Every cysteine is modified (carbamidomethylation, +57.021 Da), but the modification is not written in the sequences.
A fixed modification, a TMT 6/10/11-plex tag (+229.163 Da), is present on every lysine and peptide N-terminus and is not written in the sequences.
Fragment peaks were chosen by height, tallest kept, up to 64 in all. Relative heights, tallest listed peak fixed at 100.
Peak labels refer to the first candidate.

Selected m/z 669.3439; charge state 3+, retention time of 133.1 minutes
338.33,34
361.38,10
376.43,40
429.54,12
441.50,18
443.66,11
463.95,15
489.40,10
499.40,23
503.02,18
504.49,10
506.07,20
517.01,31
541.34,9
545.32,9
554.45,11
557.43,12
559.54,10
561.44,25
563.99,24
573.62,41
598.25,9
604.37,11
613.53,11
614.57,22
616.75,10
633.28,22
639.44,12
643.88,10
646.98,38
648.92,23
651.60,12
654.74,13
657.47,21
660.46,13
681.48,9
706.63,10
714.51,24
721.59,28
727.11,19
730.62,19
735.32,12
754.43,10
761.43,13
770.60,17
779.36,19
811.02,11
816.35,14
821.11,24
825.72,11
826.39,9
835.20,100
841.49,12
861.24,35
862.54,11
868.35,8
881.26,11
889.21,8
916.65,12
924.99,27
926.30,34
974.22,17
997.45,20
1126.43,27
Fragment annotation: 835.20 b12 2+, 573.62 b8 2+, 646.98 b9 2+, 861.24 y6, 338.33 y2, 517.01 b7 2+, 561.44 y8 2+, 727.11 b10 2+, 770.60 b11 2+, 916.65 b13 2+, 443.66 b6 2+, 554.45 y4, 811.02 y13 2+
Best hit: RPPSAFFLFCSEYR (0.99)
Modifications: only the fixed ones | Intensity explained: 32% | Bonds covered: 9 of 13 | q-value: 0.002 | Protein: High mobility group protein B1 (HMGB1, P09429) | Protein positions: 97-110 | Residues the ladder does not order: P2-F6

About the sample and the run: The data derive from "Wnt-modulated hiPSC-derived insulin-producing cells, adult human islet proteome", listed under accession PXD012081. Organism of origin: Homo sapiens. Recorded for this sample: run type: fraction series; material: hiPSC-derived pancreatic endocrine cells and adult pancreatic islets (mixed in TMT pool); extract: basic pH reversed-phase peptide fraction. The enzyme used for digestion was trypsin. The fragmentation method was CID, and the measurements were made on Orbitrap Fusion. Fragment m/z values are accurate only to about 0.5.